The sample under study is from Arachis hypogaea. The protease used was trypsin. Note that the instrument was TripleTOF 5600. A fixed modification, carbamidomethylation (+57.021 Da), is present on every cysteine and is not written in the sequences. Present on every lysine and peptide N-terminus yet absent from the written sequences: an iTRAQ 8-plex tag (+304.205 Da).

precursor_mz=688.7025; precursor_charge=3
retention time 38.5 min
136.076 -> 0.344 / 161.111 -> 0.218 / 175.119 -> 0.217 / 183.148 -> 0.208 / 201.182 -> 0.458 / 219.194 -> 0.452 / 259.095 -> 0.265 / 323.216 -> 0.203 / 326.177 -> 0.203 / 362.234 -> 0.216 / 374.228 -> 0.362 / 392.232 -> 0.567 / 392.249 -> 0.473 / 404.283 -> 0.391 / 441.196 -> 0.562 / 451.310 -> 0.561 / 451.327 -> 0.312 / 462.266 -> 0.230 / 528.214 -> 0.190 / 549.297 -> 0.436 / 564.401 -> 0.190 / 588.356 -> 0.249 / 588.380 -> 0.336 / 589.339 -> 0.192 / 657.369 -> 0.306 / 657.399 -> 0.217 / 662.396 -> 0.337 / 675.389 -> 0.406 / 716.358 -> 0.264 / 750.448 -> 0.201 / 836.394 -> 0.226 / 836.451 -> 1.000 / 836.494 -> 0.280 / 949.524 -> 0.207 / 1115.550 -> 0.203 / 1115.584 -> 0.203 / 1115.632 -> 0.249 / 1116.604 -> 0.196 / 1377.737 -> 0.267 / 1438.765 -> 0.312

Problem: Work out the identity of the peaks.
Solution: y8 = 836.45, internal PLDD = 441.20, b1 = 392.25, y5 = 549.30, b4 = 675.39, y6 = 662.40, b3 = 588.36, y4 = 462.27, y1 = 175.12, b4-H2O = 657.40, y9 = 949.52, b8 = 1115.58

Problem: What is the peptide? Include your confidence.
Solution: SPVSPLDDISSLSLSSR
Probability: 99%
Also possible: none close

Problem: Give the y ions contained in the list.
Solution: y1, y4, y5, y6, y8 and y9.

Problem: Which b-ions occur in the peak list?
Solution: b1, b3, b4 and b8.